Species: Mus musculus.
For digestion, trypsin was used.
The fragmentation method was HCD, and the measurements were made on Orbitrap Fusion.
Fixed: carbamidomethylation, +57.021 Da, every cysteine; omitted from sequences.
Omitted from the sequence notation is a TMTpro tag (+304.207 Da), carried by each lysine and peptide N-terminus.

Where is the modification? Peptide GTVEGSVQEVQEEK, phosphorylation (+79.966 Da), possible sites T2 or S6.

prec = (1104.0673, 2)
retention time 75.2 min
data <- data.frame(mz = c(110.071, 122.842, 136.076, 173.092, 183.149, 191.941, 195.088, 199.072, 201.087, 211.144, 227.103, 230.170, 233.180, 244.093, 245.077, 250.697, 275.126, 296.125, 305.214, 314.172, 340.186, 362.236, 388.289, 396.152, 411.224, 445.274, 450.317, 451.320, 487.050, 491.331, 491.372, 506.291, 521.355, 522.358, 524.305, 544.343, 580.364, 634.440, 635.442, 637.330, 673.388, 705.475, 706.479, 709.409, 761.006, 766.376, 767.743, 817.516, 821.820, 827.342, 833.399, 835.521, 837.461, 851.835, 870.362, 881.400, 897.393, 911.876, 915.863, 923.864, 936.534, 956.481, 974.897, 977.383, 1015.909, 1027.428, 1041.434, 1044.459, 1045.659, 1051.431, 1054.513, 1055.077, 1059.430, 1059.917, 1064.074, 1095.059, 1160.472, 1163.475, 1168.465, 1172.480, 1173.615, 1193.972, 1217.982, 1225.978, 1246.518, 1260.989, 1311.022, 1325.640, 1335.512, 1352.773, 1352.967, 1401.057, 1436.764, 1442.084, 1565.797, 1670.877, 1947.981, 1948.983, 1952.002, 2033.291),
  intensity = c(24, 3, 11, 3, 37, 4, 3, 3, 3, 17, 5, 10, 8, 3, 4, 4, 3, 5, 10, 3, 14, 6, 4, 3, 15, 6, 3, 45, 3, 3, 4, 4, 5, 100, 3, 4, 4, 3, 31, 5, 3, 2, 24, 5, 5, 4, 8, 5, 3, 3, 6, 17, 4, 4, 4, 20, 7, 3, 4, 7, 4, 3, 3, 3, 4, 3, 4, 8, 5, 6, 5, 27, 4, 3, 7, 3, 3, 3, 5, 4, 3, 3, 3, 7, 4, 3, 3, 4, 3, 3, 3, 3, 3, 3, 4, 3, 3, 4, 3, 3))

T2 is the site: GT[+79.9663]VEGSVQEVQEEK. A fit to y10 at 1436.764 and y11 at 1565.797 is obtained with T2 and not with S6.

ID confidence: 99%
Peak annotations:
- 305.21: intact tag
- 362.24: b1
- 445.27: b2-H3PO4
- 451.32: y1
- 544.34: b3-H3PO4
- 580.36: y2
- 673.39: b4-H3PO4
- 709.41: y3
- 837.46: y4
- 936.53: y5
- 1055.08: p-H3PO4^2
- 1095.06: p-H2O^2
- 1173.62: b9-H3PO4
- 1436.76: y10
- 1565.80: y11